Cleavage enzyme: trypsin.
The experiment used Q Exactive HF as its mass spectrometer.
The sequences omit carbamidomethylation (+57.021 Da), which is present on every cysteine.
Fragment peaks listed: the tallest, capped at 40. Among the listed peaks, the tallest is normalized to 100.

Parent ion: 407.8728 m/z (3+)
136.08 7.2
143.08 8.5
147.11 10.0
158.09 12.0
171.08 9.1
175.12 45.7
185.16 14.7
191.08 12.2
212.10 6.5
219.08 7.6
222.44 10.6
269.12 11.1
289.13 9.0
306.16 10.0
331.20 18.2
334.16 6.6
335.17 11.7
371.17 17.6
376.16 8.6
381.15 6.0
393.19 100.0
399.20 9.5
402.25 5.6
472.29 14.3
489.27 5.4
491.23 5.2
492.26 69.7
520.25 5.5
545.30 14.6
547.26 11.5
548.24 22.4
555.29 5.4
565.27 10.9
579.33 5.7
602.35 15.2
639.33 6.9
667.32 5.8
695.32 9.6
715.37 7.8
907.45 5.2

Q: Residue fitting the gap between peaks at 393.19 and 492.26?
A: Gap: 99.07 | Match: valine (V) | Residue mass: 99.07

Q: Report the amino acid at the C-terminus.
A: Residue: arginine (R).

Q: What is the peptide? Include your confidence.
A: EGKPNGFVSMR
Reliability: 99%
Close rivals: nothing close

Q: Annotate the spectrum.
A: 158.09 y1-NH3; 175.12 y1; 191.08 int(SM-CO); 212.10 int(PN); 219.08 int(SM); 269.12 int(PNG); 289.13 y2-NH3; 306.16 y2; 376.16 y3-NH3; 393.19 y3; 492.26 y4; 565.27 b6-H2O; 639.33 y5; 907.45 y8

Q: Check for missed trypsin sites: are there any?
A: Missed cleavages: none.

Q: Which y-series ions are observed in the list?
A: y1, y2, y3, y4, y5 and y8.

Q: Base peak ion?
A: Ion y3 is the peak at m/z 393.19: the last 3 residues (SMR), charge 1+.

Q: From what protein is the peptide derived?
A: Glutamate--cysteine ligase (KK1_011877, A0A151TF55), residues 272 to 282.